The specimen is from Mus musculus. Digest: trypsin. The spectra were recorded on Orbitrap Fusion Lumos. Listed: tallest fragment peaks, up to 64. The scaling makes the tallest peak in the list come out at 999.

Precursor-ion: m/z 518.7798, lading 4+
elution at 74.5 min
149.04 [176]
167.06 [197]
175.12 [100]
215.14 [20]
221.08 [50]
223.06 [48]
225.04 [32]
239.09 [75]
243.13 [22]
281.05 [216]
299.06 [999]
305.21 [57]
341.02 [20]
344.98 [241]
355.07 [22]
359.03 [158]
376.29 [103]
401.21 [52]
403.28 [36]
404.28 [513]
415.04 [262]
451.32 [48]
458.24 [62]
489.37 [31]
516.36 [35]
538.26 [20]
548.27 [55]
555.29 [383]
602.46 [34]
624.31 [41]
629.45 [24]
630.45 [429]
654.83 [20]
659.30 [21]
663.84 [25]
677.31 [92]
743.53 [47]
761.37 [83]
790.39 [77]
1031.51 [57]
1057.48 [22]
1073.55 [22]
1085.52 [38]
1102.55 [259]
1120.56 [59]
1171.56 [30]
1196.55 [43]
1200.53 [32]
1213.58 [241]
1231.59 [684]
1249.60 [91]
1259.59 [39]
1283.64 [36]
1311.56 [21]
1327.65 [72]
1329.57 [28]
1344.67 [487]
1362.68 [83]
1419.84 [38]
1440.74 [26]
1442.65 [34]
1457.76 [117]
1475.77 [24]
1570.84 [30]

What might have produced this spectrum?
[+304.2071]-VLLLEANRHS[+79.9663]PGPER (near certain)

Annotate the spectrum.
175.12: y1, 215.14: internal-LE-CO, 243.13: internal-LE, 305.21: whole tag, 376.29: a1, 401.21: y3, 404.28: b1, 458.24: y4, 489.37: a2, 538.26: y5-NH3, 555.29: y5, 602.46: a3, 624.31: y6-H3PO4, 630.45: b3, 743.53: b4, 761.37: y7-H3PO4, 1031.51: y9-H3PO4, 1102.55: y10-H3PO4, 1200.53: y10, 1231.59: y11-H3PO4, 1311.56: y11-H2O, 1329.57: y11, 1344.67: y12-H3PO4, 1419.84: b10-H3PO4, 1442.65: y12, 1457.76: y13-H3PO4, 1570.84: y14-H3PO4

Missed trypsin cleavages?
Cleavage was missed after R8, for a total of 1.

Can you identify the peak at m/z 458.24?
The peak at m/z 458.24 comes from y4, that is, the last 4 residues (GPER), charge 1+.